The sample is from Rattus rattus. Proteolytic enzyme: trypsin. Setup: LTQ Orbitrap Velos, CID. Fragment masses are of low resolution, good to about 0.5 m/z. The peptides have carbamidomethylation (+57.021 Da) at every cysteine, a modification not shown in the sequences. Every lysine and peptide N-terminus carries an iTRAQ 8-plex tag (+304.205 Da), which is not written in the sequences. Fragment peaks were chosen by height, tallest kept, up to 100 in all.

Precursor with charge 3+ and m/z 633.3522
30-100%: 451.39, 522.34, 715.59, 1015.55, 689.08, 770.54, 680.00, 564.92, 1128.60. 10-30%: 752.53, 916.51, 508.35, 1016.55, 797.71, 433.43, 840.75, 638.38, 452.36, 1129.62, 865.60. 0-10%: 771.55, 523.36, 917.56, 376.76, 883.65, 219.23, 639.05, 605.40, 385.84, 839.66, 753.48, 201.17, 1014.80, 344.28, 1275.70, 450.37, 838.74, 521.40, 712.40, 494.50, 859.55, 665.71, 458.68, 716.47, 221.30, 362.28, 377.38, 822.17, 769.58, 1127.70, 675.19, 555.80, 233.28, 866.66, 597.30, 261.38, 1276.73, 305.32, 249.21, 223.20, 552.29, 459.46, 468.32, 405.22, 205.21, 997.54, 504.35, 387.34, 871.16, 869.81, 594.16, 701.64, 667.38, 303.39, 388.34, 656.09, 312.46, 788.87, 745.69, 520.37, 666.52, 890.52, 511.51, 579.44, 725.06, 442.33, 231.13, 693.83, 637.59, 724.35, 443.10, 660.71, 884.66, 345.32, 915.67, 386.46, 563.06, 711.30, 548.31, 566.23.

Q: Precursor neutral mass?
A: (m/z − 1.00728) × 3 = 1897.035 Da.

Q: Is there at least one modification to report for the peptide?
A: No, none to report.

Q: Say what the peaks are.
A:
  451.39 y1+
  522.34 y2+
  715.59 b10-H2O++
  1015.55 b6+
  689.08 b9++
  770.54 y4+
  680.00 b9-H2O++
  564.92 b7++
  1128.60 b7+
  752.53 y4-H2O+
  916.51 b5+
  508.35 b6++
  1016.55 b6+ iso1
  433.43 y5-H2O++ or y1-H2O+
  638.38 b8++
  452.36 y1+ iso1
  1129.62 b7+ iso1
  865.60 y5-H2O+
  771.55 y4+ iso1
  523.36 y2+ iso1
  917.56 b5+ iso1
  883.65 y5+
  605.40 y3-H2O+
  385.84 y4++
  1275.70 b8+
  712.40 b3+
  859.55 b4+
  866.66 y5-H2O+ iso1
  597.30 b2+
  1276.73 b8+ iso1
  468.32 b1+
  997.54 b6-H2O+
  884.66 y5+ iso1

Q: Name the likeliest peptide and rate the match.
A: YEDFGVLFTAK (0.99)